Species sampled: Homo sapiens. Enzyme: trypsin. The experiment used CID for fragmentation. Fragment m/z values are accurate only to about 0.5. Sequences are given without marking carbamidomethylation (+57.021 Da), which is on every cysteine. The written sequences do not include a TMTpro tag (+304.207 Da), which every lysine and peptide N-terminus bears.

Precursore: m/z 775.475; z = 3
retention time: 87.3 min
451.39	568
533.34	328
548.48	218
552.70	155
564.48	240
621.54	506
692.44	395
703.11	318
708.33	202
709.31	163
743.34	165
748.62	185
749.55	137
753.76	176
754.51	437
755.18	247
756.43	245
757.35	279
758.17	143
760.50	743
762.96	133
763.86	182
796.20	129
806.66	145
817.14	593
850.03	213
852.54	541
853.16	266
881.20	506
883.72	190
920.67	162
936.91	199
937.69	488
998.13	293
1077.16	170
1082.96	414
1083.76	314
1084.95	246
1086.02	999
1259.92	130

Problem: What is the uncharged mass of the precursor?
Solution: The expression (m/z − 1.00728) × 3 evaluates to 2323.403 Da.

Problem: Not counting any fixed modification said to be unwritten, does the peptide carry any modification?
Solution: Modifications to report: none.

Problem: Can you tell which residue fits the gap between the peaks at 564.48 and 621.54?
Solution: The separation is 57.06, consistent with glycine (G) at residue mass 57.02.

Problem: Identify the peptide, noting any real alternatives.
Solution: EKAQPLEDLAGLK
Chance of being right: 99%

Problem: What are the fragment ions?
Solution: 451.39 y1; 533.34 b4++; 564.48 y2; 621.54 y3; 692.44 y4; 703.11 b7++; 760.50 b8++; 817.14 b9++; 852.54 b10++; 881.20 b11++; 920.67 y6; 937.69 b3 or b12++; 1259.92 y9

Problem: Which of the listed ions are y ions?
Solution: y1, y2, y3, y4, y6 and y9.

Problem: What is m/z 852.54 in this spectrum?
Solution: What appears at m/z 852.54 is b10++, namely the first 10 residues (EKAQPLEDLA), charge 2+.